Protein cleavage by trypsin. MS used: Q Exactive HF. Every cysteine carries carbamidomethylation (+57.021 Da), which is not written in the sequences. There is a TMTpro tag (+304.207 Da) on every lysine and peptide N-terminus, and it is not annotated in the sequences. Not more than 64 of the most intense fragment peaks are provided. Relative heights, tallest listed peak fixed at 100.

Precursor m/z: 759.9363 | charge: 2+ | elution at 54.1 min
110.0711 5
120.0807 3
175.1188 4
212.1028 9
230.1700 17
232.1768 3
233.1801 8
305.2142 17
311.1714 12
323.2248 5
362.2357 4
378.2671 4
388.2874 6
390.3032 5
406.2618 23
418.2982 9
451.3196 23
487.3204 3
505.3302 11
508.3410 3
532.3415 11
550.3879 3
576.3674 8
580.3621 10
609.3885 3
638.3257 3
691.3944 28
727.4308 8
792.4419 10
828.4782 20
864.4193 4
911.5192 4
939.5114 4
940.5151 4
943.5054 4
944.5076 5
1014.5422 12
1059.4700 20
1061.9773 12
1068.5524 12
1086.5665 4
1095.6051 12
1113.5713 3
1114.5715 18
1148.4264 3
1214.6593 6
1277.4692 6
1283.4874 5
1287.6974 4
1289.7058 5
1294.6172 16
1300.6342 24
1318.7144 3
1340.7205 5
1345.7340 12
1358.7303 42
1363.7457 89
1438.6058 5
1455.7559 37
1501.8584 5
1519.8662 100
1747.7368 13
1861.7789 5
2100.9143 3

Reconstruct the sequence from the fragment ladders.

The precursor m/z of 759.9363 at charge 2+ translates to a neutral mass of 1517.858 Da.

y series from the C-terminal end, starting value H2O + H+ (19.018):
y1 451.3196: +432.3018 = K(+304.21)
y2 580.3621: +129.0425 = E
y3 727.4308: +147.0687 = F
y4 828.4782: +101.0474 = T
y5 943.5054: +115.0272 = D
y6 1014.5422: +71.0368 = A
Delta (MH+ - last y): 504.32 = possibly L/I + S, or T + V, after taking off the terminal +304.21

Beginning at a proton (1.007), read the b ions from the N-terminus:
b1 406.2618: +405.2545 = T with the terminal +304.21
b2 505.3302: +99.0684 = V
b3 576.3674: +71.0372 = A
b4 691.3944: +115.0270 = D
b5 792.4419: +101.0475 = T
b6 939.5114: +147.0695 = F
b7 1068.5524: +129.0410 = E
Between the last b ion and the whole peptide (MH+ - H2O): 432.30 = K(+304.21)

Record: peptide TVADTFEK, matched; mass 1517.859 Da, calculated.

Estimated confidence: very strong
Peak assignments: 120.0807 [imm(F)], 305.2142 [cleaved tag], 378.2671 [a1], 406.2618 [b1], 451.3196 [y1], 487.3204 [b2-H2O], 505.3302 [b2], 576.3674 [b3], 580.3621 [y2], 691.3944 [b4], 727.4308 [y3], 792.4419 [b5], 828.4782 [y4], 911.5192 [a6], 939.5114 [b6], 940.5151 [b6 isotope], 943.5054 [y5], 944.5076 [y5 isotope], 1014.5422 [y6], 1068.5524 [b7], 1095.6051 [y7-H2O]